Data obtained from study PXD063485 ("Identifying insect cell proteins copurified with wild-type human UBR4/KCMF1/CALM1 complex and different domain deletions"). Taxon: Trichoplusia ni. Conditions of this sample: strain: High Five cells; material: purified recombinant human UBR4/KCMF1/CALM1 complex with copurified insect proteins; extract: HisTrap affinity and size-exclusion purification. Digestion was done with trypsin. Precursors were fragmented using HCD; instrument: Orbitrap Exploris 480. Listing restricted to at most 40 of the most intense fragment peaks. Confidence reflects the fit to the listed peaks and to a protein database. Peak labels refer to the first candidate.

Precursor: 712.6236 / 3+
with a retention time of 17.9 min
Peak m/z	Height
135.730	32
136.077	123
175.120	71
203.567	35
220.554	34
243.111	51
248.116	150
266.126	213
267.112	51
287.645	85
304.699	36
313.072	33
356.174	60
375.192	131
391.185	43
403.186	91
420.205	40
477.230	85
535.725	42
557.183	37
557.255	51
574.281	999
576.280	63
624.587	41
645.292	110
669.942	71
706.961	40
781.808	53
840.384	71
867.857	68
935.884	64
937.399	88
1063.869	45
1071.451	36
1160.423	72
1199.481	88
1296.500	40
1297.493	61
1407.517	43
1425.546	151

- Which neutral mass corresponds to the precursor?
  Result 2134.849 Da; calc: (m/z − 1.00728) × 3.

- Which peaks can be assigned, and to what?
  136.077 (immonium Y); 175.120 (y1); 243.111 (int(GNA)); 248.116 (b3-H2O); 266.126 (b3); 267.112 (int(EH)); 287.645 (y5(2+)); 356.174 (y6(2+)); 375.192 (a4); 403.186 (b4); 420.205 (y3); 477.230 (y4); 535.725 (y9(2+)); 557.255 (y5-NH3); 574.281 (y5); 645.292 (b7); 669.942 (y17(3+)); 706.961 (precursor-NH3(3+)); 781.808 (b14(2+)); 840.384 (y7); 935.884 (y16(2+)); 937.399 (b9); 1199.481 (y10); 1296.500 (b12); 1297.493 (b12+i); 1425.546 (b13)

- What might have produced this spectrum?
    GAHHGNAYEEDDEHPGMNR | very strong